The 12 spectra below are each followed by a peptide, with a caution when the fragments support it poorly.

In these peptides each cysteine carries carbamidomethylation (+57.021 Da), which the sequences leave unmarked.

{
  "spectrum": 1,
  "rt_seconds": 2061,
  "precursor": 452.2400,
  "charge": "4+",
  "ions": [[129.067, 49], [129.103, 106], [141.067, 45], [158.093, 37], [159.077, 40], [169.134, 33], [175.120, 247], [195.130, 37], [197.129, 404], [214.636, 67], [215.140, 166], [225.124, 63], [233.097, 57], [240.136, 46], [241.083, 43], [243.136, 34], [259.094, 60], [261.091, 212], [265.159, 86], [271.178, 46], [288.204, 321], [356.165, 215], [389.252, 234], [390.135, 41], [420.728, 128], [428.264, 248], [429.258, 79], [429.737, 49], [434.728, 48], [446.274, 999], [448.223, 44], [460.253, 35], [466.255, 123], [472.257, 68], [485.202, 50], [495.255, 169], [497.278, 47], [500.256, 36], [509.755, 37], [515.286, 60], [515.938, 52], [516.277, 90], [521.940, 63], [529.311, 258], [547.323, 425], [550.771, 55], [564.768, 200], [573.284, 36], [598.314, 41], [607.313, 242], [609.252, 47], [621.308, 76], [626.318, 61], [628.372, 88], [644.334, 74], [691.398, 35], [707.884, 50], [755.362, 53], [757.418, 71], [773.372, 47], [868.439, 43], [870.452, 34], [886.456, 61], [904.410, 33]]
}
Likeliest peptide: ELMEEKKEEITGTLR (confidence 90%)
PTMs: none | Matched intensity: 62% | Bond coverage: 6 of 14 | Taxon: Homo sapiens
Interpreted peaks:
ion	m/z
y1	175.120
y2	288.204
y3	389.252
y3++	195.130
y4	446.274
y5	547.323
y13+++	521.940
b2	243.136
y1-NH3	158.093
y2-NH3	271.178
y4-H2O	428.264
y4-H2O++	214.636
y5-H2O	529.311
y5-H2O++	265.159
y9-NH3++	515.286
y12-H2O++	707.884
b2-H2O	225.124
b3-H2O	356.165
b9-H2O++	564.768
b10-H2O++	621.308
a2	215.140
internal TG-H2O	141.067
internal TG	159.077
internal ME-CO	233.097
internal EE-H2O	241.083
internal EE	259.094
internal ME	261.091
internal MEE	390.135

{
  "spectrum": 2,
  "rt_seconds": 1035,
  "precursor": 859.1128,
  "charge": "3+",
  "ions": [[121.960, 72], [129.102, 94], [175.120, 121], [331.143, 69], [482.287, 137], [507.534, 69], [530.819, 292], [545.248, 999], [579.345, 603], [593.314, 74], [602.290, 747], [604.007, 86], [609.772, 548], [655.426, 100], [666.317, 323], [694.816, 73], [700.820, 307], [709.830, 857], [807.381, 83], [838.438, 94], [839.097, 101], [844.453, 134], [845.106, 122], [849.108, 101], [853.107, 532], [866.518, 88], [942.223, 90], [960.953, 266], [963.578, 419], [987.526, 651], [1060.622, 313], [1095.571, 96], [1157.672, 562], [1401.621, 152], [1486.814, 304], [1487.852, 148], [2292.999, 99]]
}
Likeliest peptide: AGTRTDSREDEISPPPPNPVVKGR (confidence 90%)
PTMs: none | Matched intensity: 85% | Bond coverage: 11 of 23 | Taxon: Homo sapiens
Interpreted peaks:
ion	m/z
y1	175.120
y6	655.426
y8	866.518
y9	963.578
y9++	482.287
y10	1060.622
y10++	530.819
y11	1157.672
y11++	579.345
y14	1486.814
y18++	987.526
y20++	1095.571
b6	602.290
b10++	545.248
b11++	609.772
b12++	666.317
b13++	709.830
b18++	960.953
b13-NH3	1401.621
b13-H2O++	700.820
p-H2O+++	853.107

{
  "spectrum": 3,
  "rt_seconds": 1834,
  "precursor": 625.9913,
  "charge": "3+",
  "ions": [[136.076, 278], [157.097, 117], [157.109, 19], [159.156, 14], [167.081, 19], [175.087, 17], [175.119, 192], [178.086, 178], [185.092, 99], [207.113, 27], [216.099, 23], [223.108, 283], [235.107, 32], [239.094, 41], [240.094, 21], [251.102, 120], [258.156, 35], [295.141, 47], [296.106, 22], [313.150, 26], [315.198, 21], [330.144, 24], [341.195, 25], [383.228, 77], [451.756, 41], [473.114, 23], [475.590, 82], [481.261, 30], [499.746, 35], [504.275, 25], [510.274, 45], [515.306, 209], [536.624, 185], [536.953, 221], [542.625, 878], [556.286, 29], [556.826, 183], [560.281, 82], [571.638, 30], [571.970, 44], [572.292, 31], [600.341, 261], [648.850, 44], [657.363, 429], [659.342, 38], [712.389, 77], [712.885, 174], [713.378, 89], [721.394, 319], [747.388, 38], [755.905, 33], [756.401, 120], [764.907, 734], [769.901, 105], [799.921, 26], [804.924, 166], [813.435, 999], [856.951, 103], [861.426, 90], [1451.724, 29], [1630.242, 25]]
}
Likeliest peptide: YSPSQNSPIHHIPSRR (confidence 99%)
PTMs: none | Matched intensity: 80% | Bond coverage: 11 of 15 | Taxon: Homo sapiens
Interpreted peaks:
ion	m/z
y1	175.119
y4	515.306
y4++	258.156
y6++	383.228
y7++	451.756
y9++	556.826
y10++	600.341
y11++	657.363
y12++	721.394
y13++	764.907
y13+++	510.274
y14++	813.435
y14+++	542.625
y15++	856.951
y15+++	571.638
b2	251.102
y1-H2O	157.109
y11-NH3++	648.850
y12-H2O++	712.389
y12-NH3++	712.885
y13-H2O++	755.905
y13-NH3++	756.401
y14-NH3++	804.924
b3-H2O	330.144
a2	223.108
internal SP-CO	157.097
internal SP-H2O	167.081
internal SP	185.092
internal SQ	216.099
internal PSQ-H2O	295.141
internal PSQ	313.150
internal PSR	341.195
imm. Y	136.076
y15+++ isotope	571.970

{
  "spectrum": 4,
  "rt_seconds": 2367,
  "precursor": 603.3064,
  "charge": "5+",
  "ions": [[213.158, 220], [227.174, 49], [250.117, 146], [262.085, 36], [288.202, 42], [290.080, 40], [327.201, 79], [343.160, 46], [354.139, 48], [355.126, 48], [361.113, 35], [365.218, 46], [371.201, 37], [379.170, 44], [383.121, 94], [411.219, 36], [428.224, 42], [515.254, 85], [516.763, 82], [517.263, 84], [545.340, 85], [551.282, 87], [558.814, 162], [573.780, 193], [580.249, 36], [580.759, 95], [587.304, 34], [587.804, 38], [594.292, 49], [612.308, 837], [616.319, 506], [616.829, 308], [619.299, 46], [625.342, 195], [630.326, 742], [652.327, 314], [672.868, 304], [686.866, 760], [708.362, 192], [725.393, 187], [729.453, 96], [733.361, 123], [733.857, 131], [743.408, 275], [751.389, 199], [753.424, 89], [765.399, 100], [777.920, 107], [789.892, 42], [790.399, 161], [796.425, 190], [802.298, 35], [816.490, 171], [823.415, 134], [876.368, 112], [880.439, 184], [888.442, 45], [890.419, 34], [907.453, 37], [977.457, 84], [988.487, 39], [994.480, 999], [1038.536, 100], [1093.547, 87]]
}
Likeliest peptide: FRVDRKDDGGIIICEAQNQALPSGHSK as its M+1 isotope (confidence 60%); alternatively FRVDRKDDGGIIICEAQ[+0.9840]NQALPSGHSK (confidence 20%)
Interpreted peaks (top candidate):
ion	m/z
y3	371.201
y4	428.224
y5	515.254
y6	612.308
y7	725.393
y8	796.425
y10	1038.536
b8++	516.763
b10++	573.780
b11++	630.326
b12++	686.866
b13++	743.408
b14++	823.415
y6-H2O	594.292
y7-NH3	708.362
y9-NH3	907.453
internal DGGI	343.160
internal CEA	361.113
internal PSGH	379.170
b8++ isotope	517.263

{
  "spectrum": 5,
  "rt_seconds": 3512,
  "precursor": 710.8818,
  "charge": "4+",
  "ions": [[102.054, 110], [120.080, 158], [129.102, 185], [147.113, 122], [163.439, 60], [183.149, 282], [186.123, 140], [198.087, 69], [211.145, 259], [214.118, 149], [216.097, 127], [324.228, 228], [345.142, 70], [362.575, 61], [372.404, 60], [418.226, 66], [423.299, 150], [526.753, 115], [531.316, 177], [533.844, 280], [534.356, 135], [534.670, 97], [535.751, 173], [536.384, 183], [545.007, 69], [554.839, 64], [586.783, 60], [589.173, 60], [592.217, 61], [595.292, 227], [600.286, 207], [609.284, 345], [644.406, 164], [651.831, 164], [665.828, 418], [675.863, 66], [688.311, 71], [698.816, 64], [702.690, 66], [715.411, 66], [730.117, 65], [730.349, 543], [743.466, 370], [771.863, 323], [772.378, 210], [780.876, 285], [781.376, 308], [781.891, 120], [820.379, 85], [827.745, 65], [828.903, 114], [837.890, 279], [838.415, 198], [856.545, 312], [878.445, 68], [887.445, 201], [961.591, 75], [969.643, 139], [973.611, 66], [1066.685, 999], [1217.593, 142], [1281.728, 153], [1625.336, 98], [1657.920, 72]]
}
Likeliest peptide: KAVMDHVSDSFLETNVPLLVLIEAAK as its M+1 isotope (confidence 45%); alternatively KAVMDHVSDSFLETN[+0.9840]VPLLVLIEAAK (confidence 45%)
Taxon: Homo sapiens
Interpreted peaks (top candidate):
ion	m/z
y1	147.113
y4	418.226
y5	531.316
y6	644.406
y7	743.466
y8	856.545
y9	969.643
y10	1066.685
y10++	533.844
b10++	535.751
b11++	609.284
b12++	665.828
b13++	730.349
b14++	780.876
b15++	837.890
y1-H2O	129.102
b10-H2O++	526.753
b11-H2O++	600.286
b14-H2O++	771.863
b15-H2O++	828.903
internal PL-CO	183.149
internal NV-CO	186.123
internal TN-H2O	198.087
internal PL	211.145
internal NV	214.118
internal TN	216.097
internal PLL	324.228
internal ETN	345.142
internal VPLL	423.299
internal PLLVL	536.384
imm. E	102.054
imm. F	120.080
b14++ isotope	781.376

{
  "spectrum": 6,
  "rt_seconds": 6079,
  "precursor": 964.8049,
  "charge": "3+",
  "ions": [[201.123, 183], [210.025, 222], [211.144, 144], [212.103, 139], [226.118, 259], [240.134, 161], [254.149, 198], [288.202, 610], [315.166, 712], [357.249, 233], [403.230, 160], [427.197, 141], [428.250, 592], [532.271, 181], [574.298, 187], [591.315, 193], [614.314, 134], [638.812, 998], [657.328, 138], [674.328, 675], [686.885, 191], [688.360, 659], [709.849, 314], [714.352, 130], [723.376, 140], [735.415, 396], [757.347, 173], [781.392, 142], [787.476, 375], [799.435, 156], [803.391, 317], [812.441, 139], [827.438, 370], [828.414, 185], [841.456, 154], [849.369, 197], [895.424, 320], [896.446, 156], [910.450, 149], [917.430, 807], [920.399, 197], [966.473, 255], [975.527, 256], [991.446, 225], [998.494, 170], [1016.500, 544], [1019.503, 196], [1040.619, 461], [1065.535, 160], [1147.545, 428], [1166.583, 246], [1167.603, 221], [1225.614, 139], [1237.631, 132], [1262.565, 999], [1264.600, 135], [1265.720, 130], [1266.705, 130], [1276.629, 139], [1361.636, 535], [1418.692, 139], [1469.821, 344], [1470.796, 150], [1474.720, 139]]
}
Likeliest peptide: [+43.0058]-TLGLYGKDQQEAALVDMVNDGVEDLR (confidence 99%)
PTMs: carbamylation on the N-terminus | Matched intensity: 54% | Bond coverage: 17 of 25 | Taxon: Homo sapiens
Interpreted peaks:
ion	m/z
y2	288.202
y3	403.230
y4	532.271
y6	688.360
y7	803.391
y8	917.430
y9	1016.500
y10	1147.545
y11	1262.565
y12	1361.636
y13	1474.720
b3	315.166
b4	428.250
b5	591.315
b9	1019.503
b11	1276.629
b11++	638.812
b12++	674.328
b13	1418.692
b13++	709.849
y5-NH3	614.314
y9-H2O	998.494
b2-H2O	240.134

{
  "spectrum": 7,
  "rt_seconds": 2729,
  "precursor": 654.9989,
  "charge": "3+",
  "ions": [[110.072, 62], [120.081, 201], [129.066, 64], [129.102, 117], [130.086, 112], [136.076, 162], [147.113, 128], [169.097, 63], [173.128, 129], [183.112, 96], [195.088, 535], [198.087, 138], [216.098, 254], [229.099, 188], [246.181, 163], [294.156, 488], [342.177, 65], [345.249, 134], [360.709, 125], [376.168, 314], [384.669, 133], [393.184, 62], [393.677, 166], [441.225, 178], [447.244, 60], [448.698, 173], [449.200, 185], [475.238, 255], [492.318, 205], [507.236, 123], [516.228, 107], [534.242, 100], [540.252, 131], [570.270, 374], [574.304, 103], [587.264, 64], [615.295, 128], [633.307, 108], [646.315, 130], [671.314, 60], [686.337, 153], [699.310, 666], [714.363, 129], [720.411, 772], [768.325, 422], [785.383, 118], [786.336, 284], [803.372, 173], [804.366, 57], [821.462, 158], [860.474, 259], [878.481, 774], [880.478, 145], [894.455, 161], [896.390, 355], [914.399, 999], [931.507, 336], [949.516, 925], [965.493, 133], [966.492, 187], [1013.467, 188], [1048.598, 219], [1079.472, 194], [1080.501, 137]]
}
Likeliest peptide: GHVFEESQVAGTPMFVVK as its M+1 isotope (confidence 90%)
PTMs: none | Matched intensity: 79% | Bond coverage: 15 of 17 | Taxon: Homo sapiens
Interpreted peaks:
ion	m/z
y1	147.113
y2	246.181
y3	345.249
y3++	173.128
y4	492.318
y6	720.411
y6++	360.709
y7	821.462
y8	878.481
y9	949.516
b2	195.088
b3	294.156
b4	441.225
b5	570.270
b6	699.310
b7	786.336
b7++	393.677
b8	914.399
b9	1013.467
b9++	507.236
y1-H2O	129.102
y1-NH3	130.086
y8-H2O	860.474
y9-H2O	931.507
b7-H2O	768.325
b7-H2O++	384.669
b8-H2O	896.390
b8-H2O++	448.698
b10-NH3++	534.242
a6	671.314
internal AG	129.066
internal SQ-H2O	198.087
internal SQ	216.098
internal PM	229.099
internal PMF	376.168
internal PMFV	475.238
internal PMFVV	574.304
imm. H	110.072
imm. F	120.081
b8-H2O++ isotope	449.200

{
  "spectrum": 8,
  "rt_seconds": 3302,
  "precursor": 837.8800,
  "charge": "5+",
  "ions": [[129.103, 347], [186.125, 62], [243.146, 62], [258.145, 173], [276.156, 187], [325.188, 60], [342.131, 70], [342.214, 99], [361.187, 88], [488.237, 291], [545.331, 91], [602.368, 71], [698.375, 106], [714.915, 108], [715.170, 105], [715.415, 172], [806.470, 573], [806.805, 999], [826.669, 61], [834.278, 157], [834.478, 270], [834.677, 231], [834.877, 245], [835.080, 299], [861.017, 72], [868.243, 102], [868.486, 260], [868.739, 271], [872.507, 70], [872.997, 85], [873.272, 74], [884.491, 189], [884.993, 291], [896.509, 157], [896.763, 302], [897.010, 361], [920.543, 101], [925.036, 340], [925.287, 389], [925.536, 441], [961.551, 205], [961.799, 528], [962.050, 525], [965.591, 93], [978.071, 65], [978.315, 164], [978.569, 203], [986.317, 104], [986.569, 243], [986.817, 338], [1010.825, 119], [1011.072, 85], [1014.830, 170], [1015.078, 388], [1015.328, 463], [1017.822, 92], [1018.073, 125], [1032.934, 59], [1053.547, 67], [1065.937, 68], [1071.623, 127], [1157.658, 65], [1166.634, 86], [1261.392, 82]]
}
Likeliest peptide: KNVFIIGATNRPDIIDPAILRPGRLDQLIYIPLPDEK as its M+1 isotope (confidence 60%)
Interpreted peaks:
ion	m/z
y2	276.156
y4	488.237
y6	698.375
y21+++	806.470
b2	243.146
b3	342.214
b5	602.368
b16++	884.491
y1-H2O	129.103
y2-H2O	258.145
b3-NH3	325.188
p-NH3^5	834.278
y21+++ isotope	806.805
p-NH3^5 isotope	834.478
p-NH3^5 2nd isotope	834.677
p-NH3^5 3rd isotope	834.877
b16++ isotope	884.993

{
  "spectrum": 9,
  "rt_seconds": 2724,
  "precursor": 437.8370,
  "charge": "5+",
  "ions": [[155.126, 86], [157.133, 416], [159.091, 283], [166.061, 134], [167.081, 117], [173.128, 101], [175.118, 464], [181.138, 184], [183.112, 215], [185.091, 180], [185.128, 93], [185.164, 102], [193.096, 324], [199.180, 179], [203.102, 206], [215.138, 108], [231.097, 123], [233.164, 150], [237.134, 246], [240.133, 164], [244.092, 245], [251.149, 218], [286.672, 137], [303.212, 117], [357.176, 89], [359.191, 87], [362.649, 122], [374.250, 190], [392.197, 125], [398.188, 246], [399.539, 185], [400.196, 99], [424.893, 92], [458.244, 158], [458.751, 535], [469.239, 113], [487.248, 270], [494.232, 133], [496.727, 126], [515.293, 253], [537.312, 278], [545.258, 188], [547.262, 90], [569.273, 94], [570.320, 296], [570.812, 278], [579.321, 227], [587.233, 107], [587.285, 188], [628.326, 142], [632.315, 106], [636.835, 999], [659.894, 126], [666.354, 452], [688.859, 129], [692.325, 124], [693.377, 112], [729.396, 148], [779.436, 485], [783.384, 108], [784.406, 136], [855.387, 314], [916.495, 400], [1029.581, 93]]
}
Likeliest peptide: TEKQLEAIDQLHLEYAKR (confidence 99%)
PTMs: none | Matched intensity: 60% | Bond coverage: 14 of 17 | Taxon: Homo sapiens
Interpreted peaks:
ion	m/z
y1	175.118
y2	303.212
y3	374.250
y4	537.312
y5	666.354
y6	779.436
y7	916.495
y7++	458.751
y8	1029.581
y8++	515.293
y9++	579.321
y10++	636.835
y10+++	424.893
y11++	693.377
b2	231.097
b3	359.191
b4	487.248
b16+++	628.326
y9-H2O++	570.320
y9-NH3++	570.812
y13-H2O++	784.406
b4-H2O	469.239
b7-NH3	783.384
b7-NH3++	392.197
a2	203.102
internal AI-CO	157.133
internal AI	185.128
internal DQ	244.092
internal LH	251.149
internal IDQ	357.176
internal DQLH	494.232

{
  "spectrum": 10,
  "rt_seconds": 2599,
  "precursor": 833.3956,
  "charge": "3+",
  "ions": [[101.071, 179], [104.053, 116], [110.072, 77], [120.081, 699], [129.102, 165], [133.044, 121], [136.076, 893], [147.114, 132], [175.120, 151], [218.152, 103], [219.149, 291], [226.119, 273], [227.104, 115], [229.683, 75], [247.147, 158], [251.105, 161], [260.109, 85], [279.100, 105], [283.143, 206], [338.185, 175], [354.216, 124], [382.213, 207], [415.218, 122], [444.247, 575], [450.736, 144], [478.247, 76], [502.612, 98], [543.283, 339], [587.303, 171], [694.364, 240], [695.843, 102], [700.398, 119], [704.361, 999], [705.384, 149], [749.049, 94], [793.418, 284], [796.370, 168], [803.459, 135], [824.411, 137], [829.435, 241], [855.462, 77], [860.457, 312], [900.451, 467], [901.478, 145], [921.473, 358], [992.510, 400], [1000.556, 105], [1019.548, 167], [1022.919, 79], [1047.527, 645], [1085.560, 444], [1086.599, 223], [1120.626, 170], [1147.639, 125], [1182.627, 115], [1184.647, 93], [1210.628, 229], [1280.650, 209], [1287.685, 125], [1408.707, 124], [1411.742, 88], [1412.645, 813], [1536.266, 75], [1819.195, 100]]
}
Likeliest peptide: RGPFELEAFYSDPQGVPYPEAK as its M+1 isotope (confidence 90%)
PTMs: none | Matched intensity: 58% | Bond coverage: 10 of 21 | Taxon: Homo sapiens
Interpreted peaks:
ion	m/z
y1	147.114
y2	218.152
y4	444.247
y6	704.361
y8	860.457
y10	1085.560
y10++	543.283
b5	587.303
b7	829.435
b7++	415.218
b8	900.451
b8++	450.736
b9	1047.527
b12	1412.645
y1-H2O	129.102
internal PQ	226.119
internal PE	227.104
internal YS	251.105
internal PQG	283.143
internal PQGV	382.213
imm. Q	101.071
imm. F	120.081
imm. Y	136.076

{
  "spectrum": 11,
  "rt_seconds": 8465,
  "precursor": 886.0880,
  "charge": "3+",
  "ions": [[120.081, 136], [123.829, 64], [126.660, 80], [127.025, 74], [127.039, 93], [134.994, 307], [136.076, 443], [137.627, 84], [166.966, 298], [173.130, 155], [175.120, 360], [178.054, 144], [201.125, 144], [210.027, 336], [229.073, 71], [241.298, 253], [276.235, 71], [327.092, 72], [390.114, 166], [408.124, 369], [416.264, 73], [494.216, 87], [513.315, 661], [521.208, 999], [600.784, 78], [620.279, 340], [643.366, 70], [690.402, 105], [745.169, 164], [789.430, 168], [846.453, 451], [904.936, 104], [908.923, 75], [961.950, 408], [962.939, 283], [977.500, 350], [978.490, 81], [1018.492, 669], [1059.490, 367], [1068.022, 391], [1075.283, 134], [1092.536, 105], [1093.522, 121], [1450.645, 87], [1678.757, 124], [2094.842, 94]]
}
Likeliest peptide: [+43.0058]-TTYLVLDEADRMLDMGFEPQIR (confidence 90%)
PTMs: carbamylation on the N-terminus | Matched intensity: 42% | Bond coverage: 11 of 21 | Taxon: Homo sapiens
Interpreted peaks:
ion	m/z
y1	175.120
y3	416.264
y4	513.315
y6	789.430
y7	846.453
y8	977.500
y9	1092.536
y16++	961.950
y17++	1018.492
y18++	1068.022
b8	978.490
imm. F	120.081
imm. Y	136.076

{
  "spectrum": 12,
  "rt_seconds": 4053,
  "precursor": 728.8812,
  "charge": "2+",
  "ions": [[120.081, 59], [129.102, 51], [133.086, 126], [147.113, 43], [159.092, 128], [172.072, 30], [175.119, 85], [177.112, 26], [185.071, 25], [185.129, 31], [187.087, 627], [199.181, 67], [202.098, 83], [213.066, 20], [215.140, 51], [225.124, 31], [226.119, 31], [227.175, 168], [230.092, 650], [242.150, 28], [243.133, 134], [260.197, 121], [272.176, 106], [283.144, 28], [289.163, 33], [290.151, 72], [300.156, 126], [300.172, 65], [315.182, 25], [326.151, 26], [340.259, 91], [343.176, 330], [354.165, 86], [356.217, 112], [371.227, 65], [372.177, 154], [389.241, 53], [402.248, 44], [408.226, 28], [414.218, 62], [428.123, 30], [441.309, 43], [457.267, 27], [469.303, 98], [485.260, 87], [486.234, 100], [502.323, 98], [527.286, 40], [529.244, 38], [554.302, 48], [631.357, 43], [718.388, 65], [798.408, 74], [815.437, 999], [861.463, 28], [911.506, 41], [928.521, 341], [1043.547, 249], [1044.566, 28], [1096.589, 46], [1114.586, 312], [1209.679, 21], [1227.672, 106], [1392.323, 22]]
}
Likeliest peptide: [+43.0058]-WIADLPSTQLNR (confidence 99%)
PTMs: carbamylation on the N-terminus | Matched intensity: 57% | Bond coverage: 10 of 11 | Taxon: Homo sapiens
Interpreted peaks:
ion	m/z
y1	175.119
y2	289.163
y3	402.248
y5	631.357
y6	718.388
y7	815.437
y7++	408.226
y8	928.521
y9	1043.547
y10	1114.586
y11	1227.672
b1	230.092
b2	343.176
b3	414.218
b4	529.244
y7-NH3	798.408
y8-NH3	911.506
y10-H2O	1096.589
y11-H2O	1209.679
a1	202.098
a2	315.182
internal IA	185.129
internal QL	242.150
internal IAD	300.156
internal PSTQL	527.286
imm. W	159.092

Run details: This one is from Homo sapiens. Digestion protease: trypsin. Note that fragmentation was by HCD.